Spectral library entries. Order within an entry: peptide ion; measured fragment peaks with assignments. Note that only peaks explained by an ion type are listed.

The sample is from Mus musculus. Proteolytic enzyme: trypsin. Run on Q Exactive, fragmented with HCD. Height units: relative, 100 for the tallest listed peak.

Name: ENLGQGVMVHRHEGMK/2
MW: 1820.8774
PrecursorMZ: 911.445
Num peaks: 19
244.09 6 b2
335.17 16 y3
464.22 7 y4
601.27 5 y5
640.82 5 y11++
733.36 16 y13++
744.37 6 b13++
757.38 15 y6
789.91 6 y14++
829.39 6 b8
838.40 25 b15++
846.92 13 y15++
894.44 22 y7
902.44 100 precursor-H2O++
993.50 6 y8
1124.55 18 y9
1280.63 7 y11
1465.72 6 y13
1487.72 6 b13
Assignment confidence: confident